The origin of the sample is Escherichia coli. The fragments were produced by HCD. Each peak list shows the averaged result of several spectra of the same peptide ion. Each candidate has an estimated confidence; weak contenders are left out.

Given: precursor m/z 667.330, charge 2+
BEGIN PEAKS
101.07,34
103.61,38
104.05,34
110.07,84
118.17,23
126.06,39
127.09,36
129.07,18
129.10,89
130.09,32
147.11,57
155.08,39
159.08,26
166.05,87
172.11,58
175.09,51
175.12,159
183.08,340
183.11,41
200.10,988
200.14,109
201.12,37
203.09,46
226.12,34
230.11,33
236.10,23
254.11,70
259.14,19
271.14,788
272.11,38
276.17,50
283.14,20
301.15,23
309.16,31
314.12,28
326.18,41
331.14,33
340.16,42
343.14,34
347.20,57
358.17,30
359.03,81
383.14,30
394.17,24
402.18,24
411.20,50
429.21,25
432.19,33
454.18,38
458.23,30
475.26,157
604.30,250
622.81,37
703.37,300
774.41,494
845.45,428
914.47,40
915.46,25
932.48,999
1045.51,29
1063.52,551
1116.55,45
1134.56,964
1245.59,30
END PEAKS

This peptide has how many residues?
Peptide length = 13 residues.

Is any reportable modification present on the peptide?
Negative.

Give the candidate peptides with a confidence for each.
AQAMSAAVEQATR [99%]

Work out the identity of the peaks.
932.48	y9
200.10	b2
1134.56	y11
271.14	b3
1063.52	y10
774.41	y7
845.45	y8
183.08	b2-NH3
703.37	y6
604.30	y5
175.12	y1
475.26	y4
254.11	b3-NH3
172.11	a2
347.20	y3
175.09	int. AM-CO
276.17	y2
203.09	int. AM
1116.55	y11-H2O
914.47	y9-H2O
622.81	y12-H2O 2+
101.07	imm(Q)
104.05	imm(M)
230.11	int. SAA
331.14	int. QAM
458.23	y4-NH3
1245.59	y12-NH3
1045.51	y10-H2O
159.08	int. SA
915.46	y9-NH3
402.18	b4
301.15	int. QAT
283.14	int. QAT-H2O
259.14	y2-NH3

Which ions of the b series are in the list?
b2, b3 and b4.

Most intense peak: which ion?
m/z 932.48 is identified as y9, representing the last 9 residues (SAAVEQATR), charge 1+.

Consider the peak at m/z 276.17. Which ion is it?
m/z 276.17: y2, the last 2 residues (TR), charge 1+.